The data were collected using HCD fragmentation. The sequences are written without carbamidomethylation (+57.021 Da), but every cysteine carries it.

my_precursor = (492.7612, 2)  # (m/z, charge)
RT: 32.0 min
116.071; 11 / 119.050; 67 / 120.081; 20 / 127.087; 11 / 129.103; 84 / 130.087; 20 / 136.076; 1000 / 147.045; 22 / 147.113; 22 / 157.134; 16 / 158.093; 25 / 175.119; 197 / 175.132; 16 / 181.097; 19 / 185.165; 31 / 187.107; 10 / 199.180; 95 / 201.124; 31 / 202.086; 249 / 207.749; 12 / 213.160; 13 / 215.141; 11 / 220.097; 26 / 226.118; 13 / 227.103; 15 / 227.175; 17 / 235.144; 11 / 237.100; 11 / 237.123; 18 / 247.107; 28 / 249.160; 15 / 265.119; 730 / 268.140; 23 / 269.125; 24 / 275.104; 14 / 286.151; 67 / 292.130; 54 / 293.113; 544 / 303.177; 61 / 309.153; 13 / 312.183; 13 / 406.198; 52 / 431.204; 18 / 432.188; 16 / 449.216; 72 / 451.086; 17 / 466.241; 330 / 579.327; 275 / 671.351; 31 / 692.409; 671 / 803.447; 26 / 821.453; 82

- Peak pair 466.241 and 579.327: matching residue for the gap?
  Gap: 113.086 | Match: leucine or isoleucine (L/I) | Residue mass: 113.084

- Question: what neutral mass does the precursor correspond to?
  The calculation (m/z − 1.00728) × 2 returns 983.508 Da.

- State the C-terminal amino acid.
  Arginine (R)

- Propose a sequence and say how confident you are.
  YELIYQR
Posterior probability: 99%

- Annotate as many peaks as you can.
  136.076: Imm-Y, 158.093: y(1)-NH3, 175.119: y(1), 199.180: internal LI-CO, 227.175: internal LI, 265.119: a(2), 275.104: b(2)-H2O, 286.151: y(2)-NH3, 292.130: internal YQ, 293.113: b(2), 303.177: y(2), 406.198: b(3), 449.216: y(3)-NH3, 466.241: y(3), 579.327: y(4), 692.409: y(5), 803.447: y(6)-H2O, 821.453: y(6)

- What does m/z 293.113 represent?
  For m/z 293.113, the assignment is b(2): the first 2 residues (YE), charge 1+.

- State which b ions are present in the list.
  b2 and b3.

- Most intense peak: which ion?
  m/z 136.076, ion Imm-Y, the immonium ion of tyrosine.